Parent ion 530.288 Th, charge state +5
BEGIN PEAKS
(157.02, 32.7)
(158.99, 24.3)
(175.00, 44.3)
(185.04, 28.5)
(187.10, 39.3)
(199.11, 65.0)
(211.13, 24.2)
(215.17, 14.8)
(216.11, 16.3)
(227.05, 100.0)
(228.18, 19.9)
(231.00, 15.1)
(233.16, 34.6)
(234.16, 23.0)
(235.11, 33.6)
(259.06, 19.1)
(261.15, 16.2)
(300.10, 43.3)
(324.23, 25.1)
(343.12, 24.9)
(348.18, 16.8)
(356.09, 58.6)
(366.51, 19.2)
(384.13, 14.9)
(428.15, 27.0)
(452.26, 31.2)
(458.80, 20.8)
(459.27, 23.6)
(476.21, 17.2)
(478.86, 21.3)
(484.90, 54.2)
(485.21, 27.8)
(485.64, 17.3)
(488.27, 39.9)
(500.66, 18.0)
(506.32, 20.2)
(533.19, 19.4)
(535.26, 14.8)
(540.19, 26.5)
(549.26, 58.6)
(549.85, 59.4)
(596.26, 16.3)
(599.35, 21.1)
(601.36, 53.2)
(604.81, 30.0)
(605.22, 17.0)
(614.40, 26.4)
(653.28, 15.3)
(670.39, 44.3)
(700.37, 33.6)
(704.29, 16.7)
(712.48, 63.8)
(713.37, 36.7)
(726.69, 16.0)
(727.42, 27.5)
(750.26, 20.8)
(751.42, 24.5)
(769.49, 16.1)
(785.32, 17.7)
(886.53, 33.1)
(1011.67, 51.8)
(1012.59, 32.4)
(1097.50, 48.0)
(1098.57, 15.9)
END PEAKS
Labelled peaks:
mz,ion
348.18,y3 +NSK
476.21,y4 +K
533.19,y5 +G
670.39,y6 +H
785.32,y7 +D
1097.50,y10 +PSQ
549.26,y10++
485.21,y13+++ +PEE
261.15,b2 +FL
599.35,b5 +KPL
300.10,b5++
712.48,b6 +L
1011.67,b9 +IGE
506.32,b9++
216.11,y2-H2O
459.27,y4-NH3
653.28,y6-NH3
233.16,a2
713.37,b6 M+1
1012.59,b9 M+1
1098.57,y10 M+1
Putative peptide: FLKPLLIGELAPEEPSQDHGKNSK
How sure: high
Mods: none | Monoisotopic mass: 2646.4017 Da | Matched intensity: 33% | Cleavages seen: 11 of 23 | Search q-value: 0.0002 | Protein match: Acyl-CoA 6-desaturase (FADS2, O95864) | Protein's organism: Homo sapiens | Neutral mass: 2646.404 Da

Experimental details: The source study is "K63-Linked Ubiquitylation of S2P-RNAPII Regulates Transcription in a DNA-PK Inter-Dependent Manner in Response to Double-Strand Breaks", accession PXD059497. The specimen is from Homo sapiens. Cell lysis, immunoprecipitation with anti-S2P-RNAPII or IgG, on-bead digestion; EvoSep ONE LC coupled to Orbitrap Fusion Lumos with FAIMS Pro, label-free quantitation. Sample details: strain: U2OS; material: cell lysate immunoprecipitate; treatment: neocarzinostatin; time: 2 h; antibody: S2P-RNAPII; extract: immunoprecipitation, on-bead digestion. The sample was digested using trypsin. The spectra come from Orbitrap Fusion Lumos, and fragmentation was by HCD. The fragment scans are low resolution (about ±0.5 m/z).